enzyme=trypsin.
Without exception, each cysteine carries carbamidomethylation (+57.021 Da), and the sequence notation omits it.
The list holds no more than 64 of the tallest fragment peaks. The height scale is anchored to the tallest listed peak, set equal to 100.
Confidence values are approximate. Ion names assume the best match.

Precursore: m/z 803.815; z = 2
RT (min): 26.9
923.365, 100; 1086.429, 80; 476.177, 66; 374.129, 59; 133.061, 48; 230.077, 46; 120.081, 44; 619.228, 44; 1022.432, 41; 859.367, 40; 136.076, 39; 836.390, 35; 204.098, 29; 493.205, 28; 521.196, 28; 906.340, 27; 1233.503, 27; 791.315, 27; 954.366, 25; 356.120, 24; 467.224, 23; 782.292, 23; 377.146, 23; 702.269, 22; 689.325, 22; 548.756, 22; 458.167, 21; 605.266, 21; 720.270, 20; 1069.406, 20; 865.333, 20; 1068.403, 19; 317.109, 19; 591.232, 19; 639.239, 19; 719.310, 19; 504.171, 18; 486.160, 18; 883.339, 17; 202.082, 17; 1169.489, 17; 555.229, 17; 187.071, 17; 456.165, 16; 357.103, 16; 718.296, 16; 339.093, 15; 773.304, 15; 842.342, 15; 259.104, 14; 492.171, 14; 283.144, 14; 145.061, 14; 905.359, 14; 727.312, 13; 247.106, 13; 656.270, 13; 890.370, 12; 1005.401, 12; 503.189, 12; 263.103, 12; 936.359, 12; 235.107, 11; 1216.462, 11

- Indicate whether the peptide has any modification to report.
  Yes, the peptide has oxidation on M8.

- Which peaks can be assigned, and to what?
  120.081 → immonium F
133.061 → y1
136.076 → immonium Y
145.061 → b2
187.071 → y2-NH3
202.082 → int SN
204.098 → y2
230.077 → int ND
235.107 → int DF-CO
259.104 → b3
263.103 → int DF
317.109 → int SND
356.120 → b4-H2O
357.103 → b4-NH3
374.129 → b4
377.146 → int NDF
456.165 → int GM[Oxidation]NH
493.205 → a5
503.189 → b5-H2O
504.171 → b5-NH3
521.196 → b5
605.266 → y5
702.269 → b12 2+
719.310 → y6
859.367 → y8-CH4SO
905.359 → y8-H2O
906.340 → y8-NH3
923.365 → y8
1022.432 → y9-CH4SO
1069.406 → y9-NH3
1086.429 → y9
1216.462 → y10-NH3
1233.503 → y10

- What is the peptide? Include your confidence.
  {"GSNDFYGM[Oxidation]NHYTAN": "99%"}

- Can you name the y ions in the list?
  y1, y2, y5, y6, y8, y9 and y10.

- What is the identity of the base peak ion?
  m/z: 923.365 | Ion: y8 | Description: the last 8 residues (GMNHYTAN), charge 1+

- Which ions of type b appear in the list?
  b2, b3, b4, b5 and b12.